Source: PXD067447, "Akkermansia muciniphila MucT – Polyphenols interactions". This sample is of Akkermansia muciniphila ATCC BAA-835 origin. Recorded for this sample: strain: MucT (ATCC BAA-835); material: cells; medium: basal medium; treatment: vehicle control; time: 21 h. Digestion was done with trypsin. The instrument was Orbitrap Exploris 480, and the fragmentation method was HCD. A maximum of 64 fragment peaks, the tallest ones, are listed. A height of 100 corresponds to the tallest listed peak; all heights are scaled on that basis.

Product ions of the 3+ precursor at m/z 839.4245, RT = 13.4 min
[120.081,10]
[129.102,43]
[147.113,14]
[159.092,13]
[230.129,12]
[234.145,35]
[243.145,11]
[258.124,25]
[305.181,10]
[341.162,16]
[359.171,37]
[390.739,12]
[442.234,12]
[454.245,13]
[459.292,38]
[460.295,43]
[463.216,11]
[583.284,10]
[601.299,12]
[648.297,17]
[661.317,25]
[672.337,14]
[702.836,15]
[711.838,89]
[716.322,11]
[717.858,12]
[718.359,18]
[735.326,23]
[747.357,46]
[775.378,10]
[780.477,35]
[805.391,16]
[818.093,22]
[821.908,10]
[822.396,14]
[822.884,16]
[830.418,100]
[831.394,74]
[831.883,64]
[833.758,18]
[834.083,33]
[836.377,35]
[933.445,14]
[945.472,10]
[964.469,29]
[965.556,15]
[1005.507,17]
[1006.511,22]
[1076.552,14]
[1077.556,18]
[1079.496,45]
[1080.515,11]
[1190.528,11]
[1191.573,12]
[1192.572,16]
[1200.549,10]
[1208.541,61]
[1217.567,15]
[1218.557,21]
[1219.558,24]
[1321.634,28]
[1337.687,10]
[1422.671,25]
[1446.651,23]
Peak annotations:
- 147.113: y1
- 305.181: y3
- 442.234: y4
- 780.477: y7
- 390.739: y7^2+
- 965.556: y9
- 1337.687: y12
- 243.145: b2
- 805.391: b7
- 933.445: b8
- 1080.515: b9
- 129.102: y1-18
- 818.093: prec-64^3+
- 833.758: prec-17^3+
- 120.081: imm F
Proposed peptide: KNNTM(ox)TVQFVDEQGQPIKHSAK
Confidence: very likely
Mods: oxidation on M5
Formula: C107H174N32O36S
Error: +1.1 ppm
Backbone bonds with an ion: 10 of 21
Source protein: Uncharacterized protein (Amuc_1569, B2ULK3)
Position in protein: 116-137
Order not fixed by the main ion series: K1-N2, N3-V7, D11-Q13, G14-Q15, P16-K18, S20-A21
Likely co-fragmented peptide: WATIEDKTSGQNDSK, charge 2, m/z 840.40; its peaks: y2 234.145, b2 258.124, b3 359.171, y4 463.216, b5 601.299, y6 648.297, b6 716.322, y7 735.326, y8 836.377, b8 945.472, y9 964.469, y10 1079.496, y11 1208.541, y13 1422.671, b13 1446.651